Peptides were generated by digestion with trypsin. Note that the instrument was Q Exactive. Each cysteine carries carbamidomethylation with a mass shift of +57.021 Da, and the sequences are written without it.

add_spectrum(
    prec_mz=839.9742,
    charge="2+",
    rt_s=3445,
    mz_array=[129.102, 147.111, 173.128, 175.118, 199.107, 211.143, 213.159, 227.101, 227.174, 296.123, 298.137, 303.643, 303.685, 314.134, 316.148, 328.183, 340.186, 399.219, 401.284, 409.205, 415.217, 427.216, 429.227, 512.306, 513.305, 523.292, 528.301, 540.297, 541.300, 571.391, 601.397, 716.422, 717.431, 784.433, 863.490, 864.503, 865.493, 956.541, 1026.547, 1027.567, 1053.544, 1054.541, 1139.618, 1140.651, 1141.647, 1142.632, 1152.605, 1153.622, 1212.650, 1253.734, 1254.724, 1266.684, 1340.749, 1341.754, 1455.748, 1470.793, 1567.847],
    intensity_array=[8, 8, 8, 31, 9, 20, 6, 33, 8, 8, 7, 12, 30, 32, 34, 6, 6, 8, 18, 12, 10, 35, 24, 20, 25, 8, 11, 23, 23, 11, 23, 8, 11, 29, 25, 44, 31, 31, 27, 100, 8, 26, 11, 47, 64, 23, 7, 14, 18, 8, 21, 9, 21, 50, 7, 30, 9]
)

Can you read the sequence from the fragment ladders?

The precursor m/z of 839.9742 at charge 2+ translates to a neutral mass of 1677.934 Da.

y ions, from the C-terminus, starting at water plus a proton (19.018):
y1 175.118: +156.100 = R
y3 401.284: +226.166 = a mass that would fit L/I + L/I
y5 601.397: +200.113 = a gap that fits L/I + S, or T + V (order open)
y6 716.422: +115.025 = D
y7 863.490: +147.068 = F
y8 1026.547: +163.057 = Y
Beyond the last y ion, up to the whole peptide (MH+): 652.39 = an open gap

b series | from N-terminus | start H+ (1.007):
b2 211.143: +210.136 = a gap that fits L/I + P (order open)
b3 340.186: +129.043 = E
b4 427.216: +87.030 = S
b5 540.297: +113.081 = L/I

b 540.297 plus y 1026.547 differs from the neutral mass plus two protons by 113.10 = L/I

So far the sequence reads [gap 210.136]ESLLYFD[gap 200.113][gap 226.166]R, with masses in place of the unread parts. L = Leu or Ile.

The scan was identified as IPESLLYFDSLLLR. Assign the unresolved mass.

- IP: calculated 210.137, observed 210.136
- SL: calculated 200.116, observed 200.113
- LL: calculated 226.168, observed 226.166
Peptide mass: 1677.934 Da (calculated).

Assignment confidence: secure, 99%
Matched peaks: y1 175.118; b2 211.143; b3 340.186; a4 399.219; y3 401.284; b4-18 409.205; b4 427.216; a5 512.306; b5 540.297; y5 601.397; y6 716.422; y7 863.490; y8 1026.547